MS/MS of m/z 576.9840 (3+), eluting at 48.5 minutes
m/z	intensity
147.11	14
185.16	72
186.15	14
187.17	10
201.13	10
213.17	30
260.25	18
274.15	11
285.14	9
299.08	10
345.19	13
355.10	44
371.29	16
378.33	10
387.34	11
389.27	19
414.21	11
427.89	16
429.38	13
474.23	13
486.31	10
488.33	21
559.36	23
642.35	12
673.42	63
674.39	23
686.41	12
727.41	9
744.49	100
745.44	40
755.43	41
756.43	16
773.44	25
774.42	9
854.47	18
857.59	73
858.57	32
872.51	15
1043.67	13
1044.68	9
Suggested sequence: LVSGEAESVLANAVEIK
Confidence: secure, 99%
Lower-ranked matches: none found
Mods: none
Formula: C75H129N19O27
Monoisotopic mass: 1727.9305 Da
Precursor mass error: -0.2 ppm
Source protein: Alanine--tRNA ligase (alaS, B8I408)
Measured neutral mass: 1727.930 Da
Order not fixed by the main ion series: L1-V2, S3-E5, A6-E7
Ions assigned:
  744.49 y7+
  857.59 y8+
  185.16 a2+
  673.42 y6+
  755.43 b8-H2O+
  745.44 y7+ isotope
  858.57 y8+ isotope
  213.17 b2+
  773.44 b8+
  674.39 y6+ isotope
  559.36 y5+
  488.33 y4+
  389.27 y3+
  854.47 b9-H2O+
  260.25 y2+
  427.89 b9-H2O++
  371.29 y3-H2O+
  756.43 b8-H2O+ isotope
  872.51 b9+
  147.11 y1+
  1043.67 y10+
  429.38 y8++
  686.41 b7+
  387.34 b8++
  486.31 b5+
  378.33 b8-H2O++
  1044.68 y10+ isotope
  727.41 y7-NH3+
  774.42 b8+ isotope

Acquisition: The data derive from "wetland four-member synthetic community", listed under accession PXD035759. Sample conditions: organism: Ruminiclostridium cellulolyticum + Desulfovibrio vulgaris + Methanospirillum hungatei + Methanosaeta concilii; strain: H10 + Hildenborough + JF-1 + GP6; material: cells (quad-culture cell pellet); medium: modified VM medium with 10 g/L cellulose. Digestion was done with trypsin. Instrument used: LTQ Orbitrap Elite. Fragmentation used: HCD. Fragments were measured at unit resolution, so match them within 0.5 m/z.